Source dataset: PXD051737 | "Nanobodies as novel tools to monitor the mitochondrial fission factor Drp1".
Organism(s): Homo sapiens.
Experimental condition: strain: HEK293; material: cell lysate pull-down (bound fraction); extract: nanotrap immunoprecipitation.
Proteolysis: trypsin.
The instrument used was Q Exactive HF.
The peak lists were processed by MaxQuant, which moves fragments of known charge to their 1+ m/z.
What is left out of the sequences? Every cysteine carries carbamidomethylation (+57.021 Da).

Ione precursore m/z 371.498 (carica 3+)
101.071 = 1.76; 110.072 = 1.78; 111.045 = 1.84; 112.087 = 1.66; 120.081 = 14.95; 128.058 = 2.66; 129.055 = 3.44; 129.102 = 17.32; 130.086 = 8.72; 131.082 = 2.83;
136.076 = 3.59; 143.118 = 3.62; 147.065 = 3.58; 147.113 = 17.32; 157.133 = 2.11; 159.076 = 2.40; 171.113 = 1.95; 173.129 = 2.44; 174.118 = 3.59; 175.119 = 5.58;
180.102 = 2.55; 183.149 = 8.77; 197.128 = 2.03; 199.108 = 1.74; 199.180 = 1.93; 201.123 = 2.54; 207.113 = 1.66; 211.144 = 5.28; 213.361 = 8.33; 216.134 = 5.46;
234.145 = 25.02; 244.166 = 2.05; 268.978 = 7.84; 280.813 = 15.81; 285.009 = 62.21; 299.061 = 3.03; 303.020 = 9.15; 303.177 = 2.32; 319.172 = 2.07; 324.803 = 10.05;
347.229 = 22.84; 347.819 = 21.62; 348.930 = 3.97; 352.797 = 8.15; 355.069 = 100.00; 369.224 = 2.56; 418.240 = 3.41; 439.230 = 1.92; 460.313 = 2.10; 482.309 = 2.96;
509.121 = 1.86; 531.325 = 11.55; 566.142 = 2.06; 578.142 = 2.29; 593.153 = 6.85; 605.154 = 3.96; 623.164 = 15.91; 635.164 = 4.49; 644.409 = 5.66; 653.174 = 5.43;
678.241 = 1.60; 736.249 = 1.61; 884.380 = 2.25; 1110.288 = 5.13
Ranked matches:
  ASAPESGLLSK with an iron(III) ion in place of three protons (+52.911 Da) (unlocalised), 0.90
Protein match: Isochorismatase domain-containing protein 1 (ISOC1, Q96CN7)
Location: 287-297
Annotation:
101.071 = 1.76 = unassigned; 110.072 = 1.78 = unassigned; 111.045 = 1.84 = unassigned; 112.087 = 1.66 = unassigned; 120.081 = 14.95 = unassigned; 128.058 = 2.66 = unassigned; 129.055 = 3.44 = unassigned; 129.102 = 17.32 = y1-H2O; 130.086 = 8.72 = y1-NH3; 131.082 = 2.83 = a2;
136.076 = 3.59 = unassigned; 143.118 = 3.62 = unassigned; 147.065 = 3.58 = unassigned; 147.113 = 17.32 = y1; 157.133 = 2.11 = unassigned; 159.076 = 2.40 = b2; 171.113 = 1.95 = unassigned; 173.129 = 2.44 = unassigned; 174.118 = 3.59 = y3^2; 175.119 = 5.58 = unassigned;
180.102 = 2.55 = unassigned; 183.149 = 8.77 = unassigned; 197.128 = 2.03 = unassigned; 199.108 = 1.74 = unassigned; 199.180 = 1.93 = unassigned; 201.123 = 2.54 = unassigned; 207.113 = 1.66 = unassigned; 211.144 = 5.28 = unassigned; 213.361 = 8.33 = unassigned; 216.134 = 5.46 = y2-H2O;
234.145 = 25.02 = y2; 244.166 = 2.05 = unassigned; 268.978 = 7.84 = unassigned; 280.813 = 15.81 = unassigned; 285.009 = 62.21 = unassigned; 299.061 = 3.03 = unassigned; 303.020 = 9.15 = unassigned; 303.177 = 2.32 = unassigned; 319.172 = 2.07 = unassigned; 324.803 = 10.05 = unassigned;
347.229 = 22.84 = y3; 347.819 = 21.62 = y10^3; 348.930 = 3.97 = unassigned; 352.797 = 8.15 = unassigned; 355.069 = 100.00 = unassigned; 369.224 = 2.56 = unassigned; 418.240 = 3.41 = unassigned; 439.230 = 1.92 = unassigned; 460.313 = 2.10 = y4; 482.309 = 2.96 = unassigned;
509.121 = 1.86 = b5; 531.325 = 11.55 = unassigned; 566.142 = 2.06 = unassigned; 578.142 = 2.29 = b6-H2O; 593.153 = 6.85 = unassigned; 605.154 = 3.96 = unassigned; 623.164 = 15.91 = unassigned; 635.164 = 4.49 = b7-H2O; 644.409 = 5.66 = unassigned; 653.174 = 5.43 = b7;
678.241 = 1.60 = unassigned; 736.249 = 1.61 = unassigned; 884.380 = 2.25 = unassigned; 1110.288 = 5.13 = unassigned